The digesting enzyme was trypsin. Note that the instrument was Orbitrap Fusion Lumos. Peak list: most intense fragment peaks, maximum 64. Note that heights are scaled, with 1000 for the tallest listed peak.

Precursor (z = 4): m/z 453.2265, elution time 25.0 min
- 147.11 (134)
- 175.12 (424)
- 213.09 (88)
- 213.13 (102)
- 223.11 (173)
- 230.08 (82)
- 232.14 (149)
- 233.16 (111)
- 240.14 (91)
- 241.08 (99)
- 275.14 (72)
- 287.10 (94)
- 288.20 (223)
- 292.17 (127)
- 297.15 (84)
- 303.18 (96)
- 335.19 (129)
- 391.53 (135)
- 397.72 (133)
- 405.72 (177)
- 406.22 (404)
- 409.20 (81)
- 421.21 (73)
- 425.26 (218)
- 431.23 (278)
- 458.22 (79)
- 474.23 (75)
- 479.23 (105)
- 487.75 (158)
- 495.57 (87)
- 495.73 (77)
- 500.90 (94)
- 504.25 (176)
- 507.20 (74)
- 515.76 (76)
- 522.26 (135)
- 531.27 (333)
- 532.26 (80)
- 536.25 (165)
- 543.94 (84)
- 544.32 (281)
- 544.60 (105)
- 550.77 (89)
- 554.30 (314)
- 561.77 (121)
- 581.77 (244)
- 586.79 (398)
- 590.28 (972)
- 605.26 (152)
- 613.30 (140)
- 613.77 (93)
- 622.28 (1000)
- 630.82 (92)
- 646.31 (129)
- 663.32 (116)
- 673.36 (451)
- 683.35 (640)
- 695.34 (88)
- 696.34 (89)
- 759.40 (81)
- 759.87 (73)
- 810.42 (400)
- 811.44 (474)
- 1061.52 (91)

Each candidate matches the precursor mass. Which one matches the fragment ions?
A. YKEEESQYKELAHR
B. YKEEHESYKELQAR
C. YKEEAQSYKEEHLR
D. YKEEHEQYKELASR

Option: C; peptide: YKEEAQSYKEEHLR. Matches (b and y ions) = 6 for A, 7 for B, 16 for C and 6 for D.

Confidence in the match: secure, 99%
Fragment assignments:
- y5, 683.35
- y6, 811.44
- y1, 175.12
- y6 2+, 406.22
- y9-NH3 2+, 586.79
- y8 2+, 531.27
- y4, 554.30
- y2, 288.20
- y3, 425.26
- y7 2+, 487.75
- y8-H2O 2+, 522.26
- y6-NH3 2+, 397.72
- b2, 292.17
- y3 2+, 213.13
- y10 2+, 630.82
- y8, 1061.52
- y11 2+, 695.34
- int KEEA, 458.22
- y12 2+, 759.87
- b3, 421.21
- b2-NH3, 275.14
Apparently also in the isolation window: IGDNM[Oxidation]HELQQR, charge 3, m/z 452.88; its peaks: y2 303.18, y3 431.23, y4 544.32, y5 673.36, y6 810.42